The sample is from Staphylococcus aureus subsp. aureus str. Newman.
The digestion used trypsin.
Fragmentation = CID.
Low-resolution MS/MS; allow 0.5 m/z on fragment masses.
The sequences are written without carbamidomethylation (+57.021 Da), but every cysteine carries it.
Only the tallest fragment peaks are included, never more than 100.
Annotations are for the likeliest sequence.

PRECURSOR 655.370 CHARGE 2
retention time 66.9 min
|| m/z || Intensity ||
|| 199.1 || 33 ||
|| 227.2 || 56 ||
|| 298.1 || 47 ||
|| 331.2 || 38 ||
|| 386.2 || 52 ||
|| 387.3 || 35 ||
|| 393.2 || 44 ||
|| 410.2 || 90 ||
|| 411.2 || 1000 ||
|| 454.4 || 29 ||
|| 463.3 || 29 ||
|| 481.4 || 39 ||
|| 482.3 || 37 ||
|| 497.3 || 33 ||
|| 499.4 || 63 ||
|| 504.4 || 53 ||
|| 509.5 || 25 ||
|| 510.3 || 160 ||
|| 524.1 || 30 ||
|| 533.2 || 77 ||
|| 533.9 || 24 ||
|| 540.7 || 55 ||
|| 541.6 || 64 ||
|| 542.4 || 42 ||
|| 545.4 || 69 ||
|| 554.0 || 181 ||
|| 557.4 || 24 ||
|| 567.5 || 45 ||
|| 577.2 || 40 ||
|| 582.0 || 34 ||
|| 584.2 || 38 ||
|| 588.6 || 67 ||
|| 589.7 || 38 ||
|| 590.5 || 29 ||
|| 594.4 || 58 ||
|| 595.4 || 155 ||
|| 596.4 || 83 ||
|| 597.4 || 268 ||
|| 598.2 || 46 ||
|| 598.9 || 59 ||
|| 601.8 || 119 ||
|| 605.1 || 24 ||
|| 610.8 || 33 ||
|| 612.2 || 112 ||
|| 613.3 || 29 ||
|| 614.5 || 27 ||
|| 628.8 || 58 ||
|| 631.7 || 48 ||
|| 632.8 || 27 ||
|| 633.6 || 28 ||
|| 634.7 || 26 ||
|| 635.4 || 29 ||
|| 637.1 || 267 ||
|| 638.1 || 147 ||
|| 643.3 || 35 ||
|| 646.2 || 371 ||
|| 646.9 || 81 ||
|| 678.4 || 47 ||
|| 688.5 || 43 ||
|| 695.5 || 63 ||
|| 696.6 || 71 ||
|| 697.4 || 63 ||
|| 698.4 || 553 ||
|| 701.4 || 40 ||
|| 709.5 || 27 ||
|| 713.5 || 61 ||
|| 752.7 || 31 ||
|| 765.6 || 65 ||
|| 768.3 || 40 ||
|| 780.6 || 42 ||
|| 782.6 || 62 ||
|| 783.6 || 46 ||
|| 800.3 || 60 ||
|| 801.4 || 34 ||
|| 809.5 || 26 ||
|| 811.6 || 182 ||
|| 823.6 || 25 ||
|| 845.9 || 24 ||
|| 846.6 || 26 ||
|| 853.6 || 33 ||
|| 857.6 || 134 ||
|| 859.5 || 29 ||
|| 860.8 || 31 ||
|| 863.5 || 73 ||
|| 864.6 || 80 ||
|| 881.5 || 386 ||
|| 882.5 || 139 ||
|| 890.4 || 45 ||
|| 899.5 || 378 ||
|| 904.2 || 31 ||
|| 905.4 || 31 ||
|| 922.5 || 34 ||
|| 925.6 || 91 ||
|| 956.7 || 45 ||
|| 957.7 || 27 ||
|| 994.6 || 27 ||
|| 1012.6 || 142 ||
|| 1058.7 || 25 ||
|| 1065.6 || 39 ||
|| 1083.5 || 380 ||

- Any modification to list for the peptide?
  Yes, namely a heavy SILAC label on R12.

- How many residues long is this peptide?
  12 residues in total.

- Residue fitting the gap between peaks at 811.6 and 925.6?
  With a residue mass of 114.0, asparagine (N) matches the gap of 114.0.

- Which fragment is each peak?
  y3 411.2, y4 510.3, y5 597.4, y6 698.4, y7 811.6, y8 925.6, y9 1012.6, y10 1083.5, b2 227.2, b3 298.1, b5 499.4, b7 713.5, b9 899.5, y3-H2O 393.2, y9-H2O 994.6, y10-H2O 1065.6, b5-H2O 481.4, b6-H2O 594.4, b6-NH3 595.4, b7-H2O 695.5, b9-H2O 881.5, precursor-H2O++ 646.2, y5 M+1 598.2

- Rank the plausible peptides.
  LLASNLTSVPER(+10) (0.99)

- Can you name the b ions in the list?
  b2, b3, b5, b7 and b9.

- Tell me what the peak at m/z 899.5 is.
  The ion b9 accounts for m/z 899.5: the first 9 residues (LLASNLTSV), charge 1+.

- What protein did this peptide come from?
  Septation ring formation regulator EzrA (ezrA, A6QHQ1), residues 434 to 445.